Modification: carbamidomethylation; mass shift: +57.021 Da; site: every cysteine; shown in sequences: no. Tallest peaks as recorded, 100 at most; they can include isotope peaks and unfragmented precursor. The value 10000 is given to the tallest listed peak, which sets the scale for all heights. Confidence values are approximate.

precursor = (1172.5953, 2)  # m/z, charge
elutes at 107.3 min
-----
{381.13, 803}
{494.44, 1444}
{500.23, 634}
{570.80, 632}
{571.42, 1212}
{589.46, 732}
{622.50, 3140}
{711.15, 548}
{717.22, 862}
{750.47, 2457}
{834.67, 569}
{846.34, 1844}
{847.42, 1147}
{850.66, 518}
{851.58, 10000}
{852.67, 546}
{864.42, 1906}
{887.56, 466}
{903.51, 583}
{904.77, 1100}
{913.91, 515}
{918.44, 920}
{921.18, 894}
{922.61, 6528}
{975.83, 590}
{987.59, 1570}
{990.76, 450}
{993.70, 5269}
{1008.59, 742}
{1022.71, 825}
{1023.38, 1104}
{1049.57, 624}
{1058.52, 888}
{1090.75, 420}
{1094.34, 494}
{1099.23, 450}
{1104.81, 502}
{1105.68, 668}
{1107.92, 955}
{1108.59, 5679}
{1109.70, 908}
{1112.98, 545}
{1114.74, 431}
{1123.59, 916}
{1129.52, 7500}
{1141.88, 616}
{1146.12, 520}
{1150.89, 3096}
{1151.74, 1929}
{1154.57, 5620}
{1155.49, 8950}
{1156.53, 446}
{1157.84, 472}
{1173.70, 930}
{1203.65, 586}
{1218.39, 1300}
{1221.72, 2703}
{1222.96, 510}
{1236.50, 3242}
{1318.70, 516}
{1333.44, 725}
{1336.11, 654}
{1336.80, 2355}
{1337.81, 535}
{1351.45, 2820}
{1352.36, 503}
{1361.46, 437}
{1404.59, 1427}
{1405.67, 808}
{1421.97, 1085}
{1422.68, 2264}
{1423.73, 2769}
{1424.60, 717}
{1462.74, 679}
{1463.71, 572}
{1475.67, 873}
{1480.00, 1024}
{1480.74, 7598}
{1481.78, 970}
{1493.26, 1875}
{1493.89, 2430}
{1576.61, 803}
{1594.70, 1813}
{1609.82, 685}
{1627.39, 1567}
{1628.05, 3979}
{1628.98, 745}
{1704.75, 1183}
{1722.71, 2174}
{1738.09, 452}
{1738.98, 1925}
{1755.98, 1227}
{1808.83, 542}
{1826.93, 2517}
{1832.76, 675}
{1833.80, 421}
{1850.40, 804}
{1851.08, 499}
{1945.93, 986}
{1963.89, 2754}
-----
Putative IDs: {"EVAAFAQFGSDLDAATQQLLSR[+6.0201]": "99%"}
Mods: a heavy SILAC label on R22; Elemental formula: C96[13C]6H160N28O35; Precursor mass error: -1.8 ppm; Organism: Mus musculus; Residues whose order the peaks leave open: E1-V2, L20-R22
Explained peaks: y7 851.58, y14 1480.74, y8 922.61, y10 1108.59, y9 993.70, y15 1628.05, b12 1236.50, y5 622.50, b13 1351.45, y13 1423.73, b19 1963.89, y11 1221.72, y17 1826.93, y6 750.47, b15 1493.89, y12 1336.80, b14 1422.68, b17 1722.71, b8 864.42, b8-H2O 846.34, b16 1594.70, y18²⁺ 987.59, y4 494.44, b14-H2O 1404.59, y16 1755.98, b6-H2O 571.42, b17-H2O 1704.75, y19²⁺ 1023.38, b19-H2O 1945.93, y14 iso1 1481.78, b11 1123.59, y10 iso1 1109.70, y20²⁺ 1058.52, b15-H2O 1475.67, b7 717.22, y3 381.13, b16-H2O 1576.61, y15 iso1 1628.98, b10 1008.59, b6 589.46, y13 iso1 1424.60, y15-H2O 1609.82, y14-H2O 1462.74, b18-H2O 1832.76, b11-H2O 1105.68, b5-H2O 500.23, y11-H2O 1203.65, b9-H2O 903.51, y7 iso1 852.67, y17-H2O 1808.83, y12 iso1 1337.81, y12-H2O 1318.70, y17²⁺ 913.91, b13 iso1 1352.36, b18 1851.08, y16-H2O 1738.09, y10-H2O 1090.75

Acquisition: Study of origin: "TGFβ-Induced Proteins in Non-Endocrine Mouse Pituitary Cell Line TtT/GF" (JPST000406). Origin (species): Mus musculus. The sample: strain: TtT/GF; material: cultured cells; silac mix: vehicle (light) and TGFβ (heavy); fraction: fraction 1. Digest: trypsin. Instrument = LTQ Orbitrap. Fragment tolerance: 0.5 m/z.